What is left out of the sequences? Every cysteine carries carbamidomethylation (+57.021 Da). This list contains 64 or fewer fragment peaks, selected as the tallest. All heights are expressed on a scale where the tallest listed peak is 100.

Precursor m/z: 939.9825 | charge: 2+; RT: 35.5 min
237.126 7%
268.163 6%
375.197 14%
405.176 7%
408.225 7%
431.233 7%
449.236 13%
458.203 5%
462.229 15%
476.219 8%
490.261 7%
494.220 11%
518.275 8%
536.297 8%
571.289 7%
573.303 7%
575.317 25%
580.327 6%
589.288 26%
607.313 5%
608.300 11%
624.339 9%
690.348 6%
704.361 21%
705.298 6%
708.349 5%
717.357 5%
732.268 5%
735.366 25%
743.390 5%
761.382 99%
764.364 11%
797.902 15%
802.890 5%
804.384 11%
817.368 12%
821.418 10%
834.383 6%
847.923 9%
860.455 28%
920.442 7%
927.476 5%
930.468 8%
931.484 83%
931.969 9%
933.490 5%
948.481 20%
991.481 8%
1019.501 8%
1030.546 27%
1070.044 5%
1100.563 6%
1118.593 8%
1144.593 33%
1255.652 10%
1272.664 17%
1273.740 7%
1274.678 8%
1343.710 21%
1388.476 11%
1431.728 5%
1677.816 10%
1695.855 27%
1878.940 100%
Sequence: AITYSAQNVAVGELSEAR (prob. 99%)
Mass error: +1.1 ppm | Precursor neutral mass: 1877.950 Da | Order not fixed by the main ion series: A1-I2, T3-Y4, E16-R18
Peak assignments:
- 268.163: b3-H2O
- 375.197: y3
- 431.233: b4-H2O
- 449.236: b4
- 462.229: y4
- 575.317: y5
- 589.288: b6-H2O
- 607.313: b6
- 704.361: y6
- 717.357: b7-H2O
- 735.366: b7
- 761.382: y7
- 847.923: y16^2
- 860.455: y8
- 930.468: b9-H2O
- 931.484: y9
- 948.481: b9
- 1019.501: b10
- 1030.546: y10
- 1100.563: b11-H2O
- 1118.593: b11
- 1144.593: y11
- 1255.652: y12-NH3
- 1272.664: y12
- 1343.710: y13
- 1677.816: y16-NH3

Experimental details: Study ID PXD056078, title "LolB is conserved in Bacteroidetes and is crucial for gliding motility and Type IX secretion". The sample under study is from Flavobacterium johnsoniae. The proteins underwent trypsin digestion. The mass spectrometer was timsTOF Pro.